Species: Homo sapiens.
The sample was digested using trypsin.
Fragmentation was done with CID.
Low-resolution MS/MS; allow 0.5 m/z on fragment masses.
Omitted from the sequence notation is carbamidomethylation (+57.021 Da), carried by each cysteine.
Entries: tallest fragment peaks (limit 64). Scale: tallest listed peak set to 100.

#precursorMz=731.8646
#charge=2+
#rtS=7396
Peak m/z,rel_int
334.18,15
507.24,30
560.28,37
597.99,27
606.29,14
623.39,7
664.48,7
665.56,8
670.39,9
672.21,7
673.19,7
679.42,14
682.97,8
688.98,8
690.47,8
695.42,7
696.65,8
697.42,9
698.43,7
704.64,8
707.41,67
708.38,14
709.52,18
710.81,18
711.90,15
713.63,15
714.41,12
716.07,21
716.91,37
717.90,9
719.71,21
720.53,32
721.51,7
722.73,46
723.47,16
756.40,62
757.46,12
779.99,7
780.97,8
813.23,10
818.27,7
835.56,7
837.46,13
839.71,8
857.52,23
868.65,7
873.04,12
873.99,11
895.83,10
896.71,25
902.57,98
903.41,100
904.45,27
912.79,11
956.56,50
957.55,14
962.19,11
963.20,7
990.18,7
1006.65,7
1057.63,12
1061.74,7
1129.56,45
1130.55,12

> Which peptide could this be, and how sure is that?
#1 GYLPEPVTVTWNS: confident, 99%

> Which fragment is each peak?
334.18: b3+; 507.24: y4+; 560.28: b5+; 606.29: y5+; 707.41: y6+; 708.38: y6+ isotope; 722.73: p-H2O++; 756.40: b7+; 757.46: b7+ isotope; 857.52: b8+; 903.41: y8+; 904.45: y8+ isotope; 956.56: b9+; 957.55: b9+ isotope; 1057.63: b10+; 1129.56: y10+; 1130.55: y10+ isotope

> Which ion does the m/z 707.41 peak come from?
Peak m/z 707.41 -> y6+: the last 6 residues (TVTWNS), charge 1+.